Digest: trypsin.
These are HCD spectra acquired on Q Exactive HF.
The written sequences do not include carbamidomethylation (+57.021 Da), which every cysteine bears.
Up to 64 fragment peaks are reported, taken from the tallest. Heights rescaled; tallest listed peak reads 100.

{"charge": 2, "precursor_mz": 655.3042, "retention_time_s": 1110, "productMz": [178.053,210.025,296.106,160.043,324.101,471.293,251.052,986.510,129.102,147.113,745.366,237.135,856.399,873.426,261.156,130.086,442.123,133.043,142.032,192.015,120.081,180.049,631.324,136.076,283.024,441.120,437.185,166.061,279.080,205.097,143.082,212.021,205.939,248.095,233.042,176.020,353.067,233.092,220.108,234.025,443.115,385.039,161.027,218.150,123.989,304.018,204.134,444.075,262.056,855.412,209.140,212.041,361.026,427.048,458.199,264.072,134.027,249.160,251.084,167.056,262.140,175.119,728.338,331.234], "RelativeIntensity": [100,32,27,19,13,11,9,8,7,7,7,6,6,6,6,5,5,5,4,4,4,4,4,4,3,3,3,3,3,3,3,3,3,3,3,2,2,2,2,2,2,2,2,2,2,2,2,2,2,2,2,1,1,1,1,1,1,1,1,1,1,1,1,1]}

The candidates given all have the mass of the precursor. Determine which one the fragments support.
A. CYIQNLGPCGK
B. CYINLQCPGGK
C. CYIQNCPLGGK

Answer: C
b and y ions with a match: 8 for A, 7 for B and 10 for C.

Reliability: 99%
Peaks accounted for:
129.102: y1-H2O
130.086: y1-NH3
133.043: a1
136.076: imm Y
147.113: y1
204.134: y2
261.156: y3
296.106: a2
324.101: b2
437.185: b3
471.293: y5
631.324: y6
728.338: y7-NH3
745.366: y7
856.399: y8-NH3
873.426: y8
986.510: y9